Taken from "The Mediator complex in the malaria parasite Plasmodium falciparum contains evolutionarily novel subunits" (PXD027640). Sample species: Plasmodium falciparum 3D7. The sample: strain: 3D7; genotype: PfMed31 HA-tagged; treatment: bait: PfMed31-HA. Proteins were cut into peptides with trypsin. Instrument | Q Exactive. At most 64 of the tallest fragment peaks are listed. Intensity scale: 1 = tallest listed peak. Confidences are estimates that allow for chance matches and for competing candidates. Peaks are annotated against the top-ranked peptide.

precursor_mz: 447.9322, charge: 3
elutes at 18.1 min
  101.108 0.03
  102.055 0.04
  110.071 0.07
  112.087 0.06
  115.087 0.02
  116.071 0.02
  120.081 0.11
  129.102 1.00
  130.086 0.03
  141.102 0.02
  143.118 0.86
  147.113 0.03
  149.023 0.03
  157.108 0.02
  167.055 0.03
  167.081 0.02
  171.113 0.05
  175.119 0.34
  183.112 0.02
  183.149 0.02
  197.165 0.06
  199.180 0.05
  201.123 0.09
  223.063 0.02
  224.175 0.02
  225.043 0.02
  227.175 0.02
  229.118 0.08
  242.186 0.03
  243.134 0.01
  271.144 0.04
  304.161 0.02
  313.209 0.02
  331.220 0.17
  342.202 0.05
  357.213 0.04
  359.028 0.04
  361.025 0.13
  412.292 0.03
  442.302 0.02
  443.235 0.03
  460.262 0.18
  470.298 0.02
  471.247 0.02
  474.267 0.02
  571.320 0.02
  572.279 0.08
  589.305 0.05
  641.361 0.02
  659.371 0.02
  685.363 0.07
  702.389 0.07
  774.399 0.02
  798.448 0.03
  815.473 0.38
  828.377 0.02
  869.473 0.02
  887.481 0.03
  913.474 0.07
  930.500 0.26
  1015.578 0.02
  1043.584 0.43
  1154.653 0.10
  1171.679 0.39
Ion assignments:
175.119 y1
331.220 y2
460.262 y3
589.305 y4
702.389 y5
815.473 y6
930.500 y7
1043.584 y8
1171.679 y9
171.113 b2
412.292 b4
157.108 y1-H2O
313.209 y2-H2O
443.235 y3-NH3
572.279 y4-NH3
685.363 y5-NH3
798.448 y6-NH3
913.474 y7-NH3
1154.653 y9-NH3
141.102 b3-H2O(2+)
143.118 a2
199.180 II-CO internal
201.123 LD-CO internal
227.175 II internal
229.118 LD internal
242.186 IK internal
243.134 IE internal
342.202 LDI internal
357.213 KLD internal
470.298 IKLD internal
471.247 DIIE internal
101.108 imm. K
102.055 imm. E
112.087 imm. R-NH3
Likeliest peptide: GIKLDIIEERR
Certainty: confident
Modifications: none | Formula: C58H104N18O18 | Precursor mass error: -2.1 ppm | Intensity explained: 68% | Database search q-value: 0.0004 | Species: Plasmodium falciparum | Neutral mass: 1340.775 Da | Order taken from the database: G1-I2